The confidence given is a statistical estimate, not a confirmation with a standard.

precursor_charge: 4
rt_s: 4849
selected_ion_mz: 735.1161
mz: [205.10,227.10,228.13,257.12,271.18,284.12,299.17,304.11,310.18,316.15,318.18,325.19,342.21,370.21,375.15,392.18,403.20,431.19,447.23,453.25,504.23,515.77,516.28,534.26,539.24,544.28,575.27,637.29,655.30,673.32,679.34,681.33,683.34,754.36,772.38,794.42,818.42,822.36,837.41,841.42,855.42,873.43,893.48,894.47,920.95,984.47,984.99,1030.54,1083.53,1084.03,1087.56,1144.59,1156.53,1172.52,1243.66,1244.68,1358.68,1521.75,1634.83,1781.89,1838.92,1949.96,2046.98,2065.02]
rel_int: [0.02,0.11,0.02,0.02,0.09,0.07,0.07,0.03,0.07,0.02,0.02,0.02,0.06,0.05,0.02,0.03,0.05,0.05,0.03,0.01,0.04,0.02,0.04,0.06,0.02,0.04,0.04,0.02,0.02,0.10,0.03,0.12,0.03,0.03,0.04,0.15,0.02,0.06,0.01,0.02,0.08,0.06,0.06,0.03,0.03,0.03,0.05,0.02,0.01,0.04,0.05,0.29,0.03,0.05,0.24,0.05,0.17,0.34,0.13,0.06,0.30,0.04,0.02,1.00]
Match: AGGLASTDVTPEGFLYDVGGHVIFSHYK (confidence 99%)
Modifications: none
Chemical formula: C135H197N33O41
Mass error: +0.3 ppm
Matched intensity: 86%
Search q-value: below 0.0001
Source protein: Amine oxidase domain-containing protein (SMACR_02507, A0A8S8ZV60)
Residues: 41-68
Observed mass: 2936.435 Da
Order not fixed by the main ion series: A1-L4, S6-D8, Y27-K28
Fragment assignments:
- int(GF), 205.10
- int(PE), 227.10
- int(GGL), 228.13
- a4, 271.18
- int(PEG), 284.12
- b4, 299.17
- int(STD), 304.11
- y2, 310.18
- int(TDV), 316.15
- int(GFL), 318.18
- a5, 342.21
- b5, 370.21
- int(ASTD), 375.15
- int(LYD), 392.18
- int(PEGF), 431.19
- y3, 447.23
- y8(2+), 515.77
- y4, 534.26
- y9(2+), 544.28
- b8-H2O, 655.30
- b8, 673.32
- y5, 681.33
- b9-H2O, 754.36
- b9, 772.38
- y6, 794.42
- b10-H2O, 855.42
- b10, 873.43
- y7, 893.48
- y17(2+), 984.47
- y8, 1030.54
- y19(2+), 1083.53
- y9, 1087.56
- y10, 1144.59
- b13, 1156.53
- y11, 1243.66
- y12, 1358.68
- y13, 1521.75
- y14, 1634.83
- y15, 1781.89
- y16, 1838.92
- y17-H2O, 1949.96
- y18-H2O, 2046.98
- y18, 2065.02

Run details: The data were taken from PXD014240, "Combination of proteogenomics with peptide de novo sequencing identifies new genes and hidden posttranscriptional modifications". Sample source (organism): Sordaria macrospora. Recorded for this sample: strain: R19027 (wild type); genotype: wild type; genome: PRJNA391581; material: mycelium; time: 7 days; medium: BMM liquid medium; method: trypsin digestion, pH 8. The digestion used trypsin.